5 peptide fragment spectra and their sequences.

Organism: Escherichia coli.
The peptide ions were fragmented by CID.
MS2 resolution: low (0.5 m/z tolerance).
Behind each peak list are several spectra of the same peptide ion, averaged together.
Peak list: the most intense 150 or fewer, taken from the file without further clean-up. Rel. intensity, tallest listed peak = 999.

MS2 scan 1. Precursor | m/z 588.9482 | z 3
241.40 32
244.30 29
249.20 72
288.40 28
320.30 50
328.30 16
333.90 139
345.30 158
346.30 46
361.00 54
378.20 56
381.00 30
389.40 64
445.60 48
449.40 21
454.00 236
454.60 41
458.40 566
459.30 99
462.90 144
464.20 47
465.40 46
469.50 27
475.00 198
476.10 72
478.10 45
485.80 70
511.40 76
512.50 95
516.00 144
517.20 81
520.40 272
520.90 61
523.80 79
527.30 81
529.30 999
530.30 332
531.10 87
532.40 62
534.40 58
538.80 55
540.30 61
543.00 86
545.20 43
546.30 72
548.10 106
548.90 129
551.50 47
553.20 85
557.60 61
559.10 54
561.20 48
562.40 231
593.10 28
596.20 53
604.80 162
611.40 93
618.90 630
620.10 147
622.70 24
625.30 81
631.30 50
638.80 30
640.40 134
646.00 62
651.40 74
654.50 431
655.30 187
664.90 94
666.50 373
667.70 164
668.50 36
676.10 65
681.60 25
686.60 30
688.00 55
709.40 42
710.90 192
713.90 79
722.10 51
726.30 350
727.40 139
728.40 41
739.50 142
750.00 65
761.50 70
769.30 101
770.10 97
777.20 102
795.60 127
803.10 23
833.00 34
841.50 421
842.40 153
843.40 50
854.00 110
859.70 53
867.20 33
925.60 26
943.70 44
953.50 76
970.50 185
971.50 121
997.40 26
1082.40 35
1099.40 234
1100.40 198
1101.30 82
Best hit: RGYSFDDEEHALGLR (99%)
Calculated mass: 1763.8227 Da | Bonds covered: 10 of 14 | Source protein: Transcriptional repressor IclR (iclR, P16528)
Matched peaks:
ion	m/z
y2	288.40
y3-NH3	328.30
y6++	333.90
y3	345.30
y8-H2O++	454.00
y4	458.40
y4 M+1	459.30
y8++	462.90
b4	464.20
y9++	520.40
y5	529.30
y5 M+1	530.30
b5	611.40
b10++	618.90
y11++	651.40
b11++	654.50
y6	666.50
b12++	710.90
b6	726.30
b6 M+1	727.40
b13++	739.50
y7	795.60
b7	841.50
b7 M+1	842.40
b8	970.50
b8 M+1	971.50
b9	1099.40
b9 M+1	1100.40

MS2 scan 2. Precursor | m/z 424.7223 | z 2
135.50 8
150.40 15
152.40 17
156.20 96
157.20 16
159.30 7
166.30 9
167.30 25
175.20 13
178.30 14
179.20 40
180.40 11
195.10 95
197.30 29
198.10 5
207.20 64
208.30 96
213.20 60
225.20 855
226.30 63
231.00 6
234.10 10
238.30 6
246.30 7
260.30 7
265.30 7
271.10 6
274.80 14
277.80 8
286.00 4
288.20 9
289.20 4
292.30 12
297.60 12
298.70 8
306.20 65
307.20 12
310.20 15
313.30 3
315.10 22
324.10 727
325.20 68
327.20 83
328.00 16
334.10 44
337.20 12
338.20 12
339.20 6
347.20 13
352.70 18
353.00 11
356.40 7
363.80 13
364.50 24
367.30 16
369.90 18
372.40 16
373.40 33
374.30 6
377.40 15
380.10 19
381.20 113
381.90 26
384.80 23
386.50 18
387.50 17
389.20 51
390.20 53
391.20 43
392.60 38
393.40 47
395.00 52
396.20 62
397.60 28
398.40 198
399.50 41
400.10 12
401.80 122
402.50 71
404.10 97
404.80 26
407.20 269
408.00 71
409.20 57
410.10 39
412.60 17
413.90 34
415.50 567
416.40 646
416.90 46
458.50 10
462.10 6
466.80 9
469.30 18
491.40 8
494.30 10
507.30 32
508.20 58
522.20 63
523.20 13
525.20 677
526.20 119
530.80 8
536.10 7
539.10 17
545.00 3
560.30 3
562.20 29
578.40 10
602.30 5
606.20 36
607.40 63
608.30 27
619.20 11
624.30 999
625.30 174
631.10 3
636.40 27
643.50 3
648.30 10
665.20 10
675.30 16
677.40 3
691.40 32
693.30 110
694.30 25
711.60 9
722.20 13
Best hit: SHVVVNGH (99%)
Calculated mass: 847.4300 Da | Bonds covered: 6 of 7 | Source protein: Acyl-[acyl-carrier-protein]--UDP-N-acetylglucosamine O-acyltransferase (lpxA, P0A722)
Matched peaks:
ion	m/z
y1	156.20
y2-H2O	195.10
b2	225.20
b3-H2O	306.20
b3	324.10
y3	327.20
y7++	381.20
precursor-H2O++	415.50
y5-NH3	508.20
b5	522.20
b5 M+1	523.20
y5	525.20
y5 M+1	526.20
y6	624.30
y6 M+1	625.30
b6	636.40
b7	693.30
b7 M+1	694.30

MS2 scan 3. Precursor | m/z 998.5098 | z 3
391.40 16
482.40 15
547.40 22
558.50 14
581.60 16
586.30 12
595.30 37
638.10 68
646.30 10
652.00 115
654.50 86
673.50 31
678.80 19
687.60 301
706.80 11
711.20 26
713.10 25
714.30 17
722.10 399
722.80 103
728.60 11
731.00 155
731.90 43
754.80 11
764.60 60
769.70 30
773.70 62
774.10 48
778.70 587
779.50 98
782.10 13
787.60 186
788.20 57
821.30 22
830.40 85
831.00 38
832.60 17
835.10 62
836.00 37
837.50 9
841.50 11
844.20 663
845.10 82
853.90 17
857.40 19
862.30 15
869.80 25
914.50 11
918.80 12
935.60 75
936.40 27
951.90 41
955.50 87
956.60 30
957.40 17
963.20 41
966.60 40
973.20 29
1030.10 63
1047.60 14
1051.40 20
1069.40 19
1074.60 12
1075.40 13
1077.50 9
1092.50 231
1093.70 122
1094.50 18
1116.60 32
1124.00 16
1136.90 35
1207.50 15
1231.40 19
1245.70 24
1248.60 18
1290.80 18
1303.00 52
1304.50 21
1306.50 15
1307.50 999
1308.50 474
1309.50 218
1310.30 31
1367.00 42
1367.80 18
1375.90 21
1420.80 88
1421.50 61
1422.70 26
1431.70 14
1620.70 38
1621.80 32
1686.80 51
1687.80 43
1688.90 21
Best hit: VGVEAVREDHPLASLLPC(+57.02)DNVFAIESR (99%)
Calculated mass: 2992.5077 Da | Bonds covered: 12 of 26 | Source protein: Bifunctional aspartokinase/homoserine dehydrogenase 2 (metL, P00562)
Matched peaks:
ion	m/z
b12++	652.00
y11++	654.50
b13++	687.60
y6 or b14-H2O++	722.10
b14++	731.00
b15-H2O++	778.70
b15++	787.60
y7	821.30
b16-H2O++	835.10
b16++	844.20
y8	935.60
y8 M+1	936.40
b9	955.50
b9 M+1	956.60
b19++	1030.10
b10	1092.50
b10 M+1	1093.70
b21++	1136.90
b23++	1245.70
y11	1307.50
y11 M+1	1308.50
b25++	1367.00
y12	1420.80
y14	1620.70
y14 M+1	1621.80
b16	1686.80
b16 M+1	1687.80

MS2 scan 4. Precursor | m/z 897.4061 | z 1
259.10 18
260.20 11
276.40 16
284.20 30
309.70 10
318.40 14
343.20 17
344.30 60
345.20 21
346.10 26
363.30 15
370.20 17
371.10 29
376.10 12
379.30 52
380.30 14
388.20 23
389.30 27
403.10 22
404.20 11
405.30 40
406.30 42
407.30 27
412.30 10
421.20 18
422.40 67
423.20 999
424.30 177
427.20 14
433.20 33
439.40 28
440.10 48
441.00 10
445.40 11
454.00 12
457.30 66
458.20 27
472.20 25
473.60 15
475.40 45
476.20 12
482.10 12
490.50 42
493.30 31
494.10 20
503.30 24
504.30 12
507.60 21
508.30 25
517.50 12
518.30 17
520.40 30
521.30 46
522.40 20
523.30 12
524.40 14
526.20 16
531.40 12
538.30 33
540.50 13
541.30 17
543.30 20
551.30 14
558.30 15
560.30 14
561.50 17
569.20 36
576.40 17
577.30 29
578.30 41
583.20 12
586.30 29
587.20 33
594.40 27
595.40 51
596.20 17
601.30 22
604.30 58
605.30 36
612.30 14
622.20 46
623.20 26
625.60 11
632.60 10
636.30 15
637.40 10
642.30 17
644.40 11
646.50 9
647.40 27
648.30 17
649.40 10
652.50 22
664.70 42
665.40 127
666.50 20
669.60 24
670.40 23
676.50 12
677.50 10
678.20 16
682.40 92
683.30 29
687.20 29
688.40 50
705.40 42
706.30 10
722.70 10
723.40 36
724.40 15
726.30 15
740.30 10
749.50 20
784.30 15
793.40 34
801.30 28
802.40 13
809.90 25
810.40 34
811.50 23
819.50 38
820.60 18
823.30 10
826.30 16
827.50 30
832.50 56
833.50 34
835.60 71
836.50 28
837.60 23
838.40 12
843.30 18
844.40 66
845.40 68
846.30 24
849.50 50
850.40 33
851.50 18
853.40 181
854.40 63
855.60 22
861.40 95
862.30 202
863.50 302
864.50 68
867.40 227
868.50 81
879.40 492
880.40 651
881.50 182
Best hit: SQSGDFTR (99%)
Calculated mass: 896.3988 Da | Bonds covered: 2 of 7 | Source protein: Galactofuranose-binding protein YtfQ (ytfQ, P39325)
Matched peaks:
ion	m/z
y3	423.20
y3 M+1	424.30
y6-NH3	665.40
y6-NH3 M+1	666.50
y6	682.40
y6 M+1	683.30
precursor-H2O	879.40
precursor-NH3	880.40

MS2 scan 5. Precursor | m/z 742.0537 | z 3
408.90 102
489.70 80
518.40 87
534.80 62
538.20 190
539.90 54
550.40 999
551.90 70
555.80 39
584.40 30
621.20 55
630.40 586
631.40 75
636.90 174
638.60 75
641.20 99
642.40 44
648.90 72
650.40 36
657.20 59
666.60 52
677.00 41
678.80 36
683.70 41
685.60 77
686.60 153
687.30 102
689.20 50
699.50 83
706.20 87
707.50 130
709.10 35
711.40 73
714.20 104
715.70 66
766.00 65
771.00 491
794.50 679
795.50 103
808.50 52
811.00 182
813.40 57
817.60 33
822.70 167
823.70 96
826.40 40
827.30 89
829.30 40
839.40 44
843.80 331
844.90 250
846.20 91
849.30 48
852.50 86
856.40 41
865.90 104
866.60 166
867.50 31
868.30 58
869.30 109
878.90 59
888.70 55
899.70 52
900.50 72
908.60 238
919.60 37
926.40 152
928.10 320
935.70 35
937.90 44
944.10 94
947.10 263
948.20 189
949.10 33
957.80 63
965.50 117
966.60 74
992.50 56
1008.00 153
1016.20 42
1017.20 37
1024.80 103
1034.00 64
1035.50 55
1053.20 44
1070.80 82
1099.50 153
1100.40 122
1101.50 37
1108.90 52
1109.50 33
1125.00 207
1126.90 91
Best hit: Q(-17.03)LLAEVQSIC(+57.02)PPGVTIM(+15.99)NVR (90%)
Calculated mass: 2223.1392 Da | Bonds covered: 7 of 19 | Source protein: UTP--glucose-1-phosphate uridylyltransferase (galF, P0AAB6)
Matched peaks:
ion	m/z
b5	538.20
y10++	550.40
y11++	630.40
y12++	687.30
y14++	794.50
y15++	843.80
b8	852.50
y16++	908.60
y17++	944.10
b9	965.50
b9 M+1	966.60
y10	1099.50
y10 M+1	1100.40